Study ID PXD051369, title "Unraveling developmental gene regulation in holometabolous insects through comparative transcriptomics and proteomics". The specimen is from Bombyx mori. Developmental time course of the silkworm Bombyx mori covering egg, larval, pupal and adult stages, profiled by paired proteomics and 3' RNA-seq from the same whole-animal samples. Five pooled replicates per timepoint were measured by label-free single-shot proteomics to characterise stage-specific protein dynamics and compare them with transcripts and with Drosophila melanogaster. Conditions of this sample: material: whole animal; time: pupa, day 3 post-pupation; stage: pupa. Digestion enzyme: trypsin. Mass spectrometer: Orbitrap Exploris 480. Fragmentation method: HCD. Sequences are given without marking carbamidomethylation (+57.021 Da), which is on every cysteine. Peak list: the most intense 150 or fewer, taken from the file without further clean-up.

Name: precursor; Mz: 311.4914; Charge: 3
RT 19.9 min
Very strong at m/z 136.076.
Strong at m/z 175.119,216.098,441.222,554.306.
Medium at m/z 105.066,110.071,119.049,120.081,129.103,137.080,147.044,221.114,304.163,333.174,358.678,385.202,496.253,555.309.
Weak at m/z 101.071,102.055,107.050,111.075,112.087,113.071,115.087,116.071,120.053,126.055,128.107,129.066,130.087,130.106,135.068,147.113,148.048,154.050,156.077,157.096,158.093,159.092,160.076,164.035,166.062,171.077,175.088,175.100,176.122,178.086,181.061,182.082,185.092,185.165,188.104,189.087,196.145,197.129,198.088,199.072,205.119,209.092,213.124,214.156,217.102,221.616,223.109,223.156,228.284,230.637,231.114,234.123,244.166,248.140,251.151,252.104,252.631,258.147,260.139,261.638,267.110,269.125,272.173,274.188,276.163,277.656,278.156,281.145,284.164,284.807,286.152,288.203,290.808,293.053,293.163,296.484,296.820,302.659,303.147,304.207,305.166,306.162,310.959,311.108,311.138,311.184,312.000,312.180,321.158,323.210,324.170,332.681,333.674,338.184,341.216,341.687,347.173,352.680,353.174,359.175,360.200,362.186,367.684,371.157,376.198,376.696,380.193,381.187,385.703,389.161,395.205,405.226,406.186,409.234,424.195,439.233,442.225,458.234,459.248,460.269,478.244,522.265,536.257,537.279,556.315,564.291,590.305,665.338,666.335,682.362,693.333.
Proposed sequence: YSQIHER
How sure: secure, 99%
Elemental formula: C40H61N13O13
Calculated monoisotopic mass: 931.4512 Da
Precursor mass error: +1.3 ppm
Intensity explained: 62%
Bonds covered: 6 of 6
Order not shown by the fragments: none
Peak labels:
y1+ 175.12
y2+ 304.16
y3+ 441.22
y3++ 221.11
y4+ 554.31
y4++ 277.66
y5+ 682.36
y5++ 341.69
y6++ 385.20
y1-NH3+ 158.09
y2-H2O+ 286.15
y3-NH3+ 424.20
y4-NH3+ 537.28
y5-NH3+ 665.34
y5-H2O++ 332.68
y5-NH3++ 333.17
y6-H2O++ 376.20
a2+ 223.11
int SQ-CO 188.10
int SQ-H2O 198.09
int SQ 216.10
int IH-CO 223.16
int IH 251.15
int HE 267.11
int IHE 380.19
Q immonium 101.07
E immonium 102.06
H immonium 110.07
R-NH3 immonium 112.09
Y immonium 136.08
H immonium iso1 111.08
Y immonium iso1 137.08
y1+ iso1 176.12
int SQ iso1 217.10
y3++ iso1 221.62
y4++ iso1 278.16
y2+ iso1 305.17
y5-NH3++ iso1 333.67
y6++ iso1 385.70
y3+ iso1 442.23
y4+ iso1 555.31
y4+ iso2 556.32